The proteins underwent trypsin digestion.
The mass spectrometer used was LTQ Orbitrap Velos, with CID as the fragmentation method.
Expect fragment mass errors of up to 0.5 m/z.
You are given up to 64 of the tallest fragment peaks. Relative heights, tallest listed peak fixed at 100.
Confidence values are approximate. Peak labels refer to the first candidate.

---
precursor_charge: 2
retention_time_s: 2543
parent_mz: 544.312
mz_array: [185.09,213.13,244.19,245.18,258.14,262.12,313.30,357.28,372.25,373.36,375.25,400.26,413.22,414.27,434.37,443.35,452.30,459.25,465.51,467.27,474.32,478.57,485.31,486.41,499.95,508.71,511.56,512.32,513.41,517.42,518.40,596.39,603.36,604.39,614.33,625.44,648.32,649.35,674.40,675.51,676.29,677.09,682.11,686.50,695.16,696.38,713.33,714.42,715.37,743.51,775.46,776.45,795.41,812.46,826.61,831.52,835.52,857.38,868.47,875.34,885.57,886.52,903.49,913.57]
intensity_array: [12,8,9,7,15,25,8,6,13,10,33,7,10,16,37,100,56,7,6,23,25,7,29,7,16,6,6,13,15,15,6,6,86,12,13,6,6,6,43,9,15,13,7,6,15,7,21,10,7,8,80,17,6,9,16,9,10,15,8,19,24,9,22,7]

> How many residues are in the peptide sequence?
It has 10 residues.

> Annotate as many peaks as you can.
ion	m/z
y(8)-H2O^2+	443.35
y(5)	603.36
y(7)	775.46
y(8)^2+	452.30
y(6)	674.40
y(3)	375.25
b(5)	485.31
y(4)	474.32
y(2)	262.12
a(9) or y(8)-H2O	885.57
b(5)-H2O	467.27
y(8)	903.49
b(7)	713.33
y(7) isotope	776.45
b(4)	414.27
b(8)	826.61
b(6)	614.33
y(5) isotope	604.39
b(2)	185.09
b(7) isotope	714.42
y(2)-H2O	244.19
y(6) isotope	675.51
b(3)	313.30
b(5) isotope	486.41
b(9)	913.57
y(3)-H2O	357.28
b(6)-H2O	596.39

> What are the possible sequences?
ALQTAEVISR
Probability: 99%

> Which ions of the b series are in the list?
b2, b3, b4, b5, b6, b7, b8 and b9.

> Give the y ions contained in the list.
y2, y3, y4, y5, y6, y7 and y8.

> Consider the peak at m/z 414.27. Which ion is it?
m/z 414.27: b(4), the first 4 residues (ALQT), charge 1+.

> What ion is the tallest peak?
m/z: 443.35 | Ion: y(8)-H2O^2+ | Description: the last 8 residues (QTAEVISR), charge 2+ after loss of water